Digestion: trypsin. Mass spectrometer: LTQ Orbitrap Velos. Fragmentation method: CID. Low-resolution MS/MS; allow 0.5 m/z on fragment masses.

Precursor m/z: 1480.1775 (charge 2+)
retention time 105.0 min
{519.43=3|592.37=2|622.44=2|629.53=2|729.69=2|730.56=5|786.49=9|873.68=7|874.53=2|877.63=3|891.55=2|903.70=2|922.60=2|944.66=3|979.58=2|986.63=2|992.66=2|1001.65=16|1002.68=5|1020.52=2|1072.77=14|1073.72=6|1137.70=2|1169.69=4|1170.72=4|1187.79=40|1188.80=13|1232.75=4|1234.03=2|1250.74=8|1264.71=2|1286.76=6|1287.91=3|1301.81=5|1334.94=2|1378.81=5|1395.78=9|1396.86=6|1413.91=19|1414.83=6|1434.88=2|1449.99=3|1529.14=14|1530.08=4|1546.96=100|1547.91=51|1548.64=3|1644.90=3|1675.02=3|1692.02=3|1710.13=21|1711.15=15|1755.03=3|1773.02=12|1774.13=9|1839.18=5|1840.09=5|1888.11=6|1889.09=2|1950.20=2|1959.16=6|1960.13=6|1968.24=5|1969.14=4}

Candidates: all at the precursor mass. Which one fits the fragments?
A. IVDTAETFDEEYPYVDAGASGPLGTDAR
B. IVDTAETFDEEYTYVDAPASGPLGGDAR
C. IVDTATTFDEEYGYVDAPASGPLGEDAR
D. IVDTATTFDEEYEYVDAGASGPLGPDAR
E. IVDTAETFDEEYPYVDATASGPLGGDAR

A, which is IVDTAETFDEEYPYVDAGASGPLGTDAR.

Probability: 99%
Peak identities:
* 519.43 = y5
* 729.69 = y7
* 786.49 = y8
* 873.68 = y9
* 944.66 = y10
* 1001.65 = y11
* 1072.77 = y12
* 1187.79 = y13
* 1286.76 = y14
* 1449.99 = y15
* 1546.96 = y16
* 1710.13 = y17
* 1839.18 = y18
* 1968.24 = y19
* 629.53 = b6
* 730.56 = b7
* 877.63 = b8
* 992.66 = b9
* 1250.74 = b11
* 1413.91 = b12
* 1773.02 = b15
* 1888.11 = b16
* 1959.16 = b17
* 1169.69 = y13-H2O
* 1529.14 = y16-H2O
* 1692.02 = y17-H2O
* 1950.20 = y19-H2O
* 1232.75 = b11-H2O
* 1395.78 = b12-H2O
* 1755.03 = b15-H2O
* 874.53 = y9 isotope
* 1002.68 = y11 isotope
* 1073.72 = y12 isotope
* 1188.80 = y13 isotope
* 1287.91 = y14 isotope
* 1396.86 = b12-H2O isotope
* 1414.83 = b12 isotope
* 1547.91 = y16 isotope
* 1711.15 = y17 isotope
* 1774.13 = b15 isotope
* 1840.09 = y18 isotope
* 1889.09 = b16 isotope
* 1960.13 = b17 isotope
* 1969.14 = y19 isotope